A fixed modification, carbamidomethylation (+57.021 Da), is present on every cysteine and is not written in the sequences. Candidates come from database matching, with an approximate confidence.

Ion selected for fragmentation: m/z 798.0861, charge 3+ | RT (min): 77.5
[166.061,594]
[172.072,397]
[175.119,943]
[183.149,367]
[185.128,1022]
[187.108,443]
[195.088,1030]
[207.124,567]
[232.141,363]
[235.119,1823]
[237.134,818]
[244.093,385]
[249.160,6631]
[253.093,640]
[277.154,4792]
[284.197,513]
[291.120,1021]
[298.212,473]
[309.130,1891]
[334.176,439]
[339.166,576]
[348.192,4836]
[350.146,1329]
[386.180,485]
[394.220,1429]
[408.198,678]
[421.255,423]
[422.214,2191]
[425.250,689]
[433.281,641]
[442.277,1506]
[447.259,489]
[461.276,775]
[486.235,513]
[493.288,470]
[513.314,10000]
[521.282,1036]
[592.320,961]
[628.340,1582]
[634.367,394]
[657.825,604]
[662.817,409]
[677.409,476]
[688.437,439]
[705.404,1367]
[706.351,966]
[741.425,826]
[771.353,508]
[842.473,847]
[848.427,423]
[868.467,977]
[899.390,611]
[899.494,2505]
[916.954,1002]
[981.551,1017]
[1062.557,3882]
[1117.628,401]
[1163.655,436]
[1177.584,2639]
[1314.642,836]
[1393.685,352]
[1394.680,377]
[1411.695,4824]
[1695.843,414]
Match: YIALVHGNIPHDYGTIDAPIGR (0.99)
Modified residues: none
Matched intensity: 83%
Measured neutral mass: 2391.236 Da
Fragment matches:
172.072  internal GN
175.119  y1
185.128  internal IA
195.088  internal HG
207.124  internal PH-CO
232.141  y2
235.119  internal PH
237.134  internal VH
249.160  a2
253.093  internal HD
277.154  b2
284.197  internal ALV
298.212  internal IAL
309.130  internal HGN
348.192  b3
350.146  internal PHD
408.198  internal VHGN
421.255  internal ALVH
422.214  internal HGNI
425.250  y4-NH3
433.281  a4
442.277  y4
461.276  b4
513.314  y5
628.340  y6
657.825  y12²⁺
706.351  y13²⁺
741.425  y7
842.473  y8
848.427  y16²⁺
868.467  b8
899.494  y9
916.954  y17²⁺
981.551  b9
1062.557  y10
1177.584  y11
1314.642  y12
1393.685  y13-H2O
1394.680  y13-NH3
1411.695  y13
1695.843  y16

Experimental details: This sample is of Staphylococcus aureus origin. The study asks how a phage-resistant clinical Staphylococcus aureus strain of sequence type 239 responds to infection with a Herelleviridae phage. Exponential cultures were either infected with phage vB_SauM-515A1 at MOI 10 or left uninfected for 30 min, in three biological replicates, and analysed by proteomics alongside transcriptomics. Recorded for this sample: strain: SA191REV (sequence type 239); material: cells; medium: LB. Protease: trypsin. For these measurements the instrument was Q Exactive HF.